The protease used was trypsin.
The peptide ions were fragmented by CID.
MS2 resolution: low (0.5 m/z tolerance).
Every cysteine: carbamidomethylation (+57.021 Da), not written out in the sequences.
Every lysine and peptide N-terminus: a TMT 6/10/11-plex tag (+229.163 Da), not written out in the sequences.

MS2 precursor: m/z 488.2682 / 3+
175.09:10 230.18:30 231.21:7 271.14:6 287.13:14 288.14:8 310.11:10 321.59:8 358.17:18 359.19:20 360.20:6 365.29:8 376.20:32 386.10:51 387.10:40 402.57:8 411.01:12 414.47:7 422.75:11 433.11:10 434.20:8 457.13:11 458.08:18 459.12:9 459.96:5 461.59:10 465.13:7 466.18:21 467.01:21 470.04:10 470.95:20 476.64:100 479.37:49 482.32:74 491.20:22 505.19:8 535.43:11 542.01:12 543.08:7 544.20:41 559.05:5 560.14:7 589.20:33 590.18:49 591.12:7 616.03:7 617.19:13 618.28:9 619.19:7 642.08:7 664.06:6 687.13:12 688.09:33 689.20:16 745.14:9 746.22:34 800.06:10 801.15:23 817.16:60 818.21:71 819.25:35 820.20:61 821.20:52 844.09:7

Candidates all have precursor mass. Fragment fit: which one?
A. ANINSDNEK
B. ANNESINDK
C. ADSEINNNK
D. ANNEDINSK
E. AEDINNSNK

Chosen: A (ANINSDNEK). Matched b and y fragment ions: 8 for A, 4 for B, 3 for C, 1 for D and 2 for E.

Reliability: 0.90
Assigned peaks: 321.59 b(4)^2+; 358.17 y(1)-18; 365.29 b(5)^2+; 376.20 y(1); 422.75 b(6)^2+; 470.95 b(7)-18^2+; 482.32 precursor-18^3+; 505.19 y(2); 535.43 b(8)-18^2+; 544.20 b(8)^2+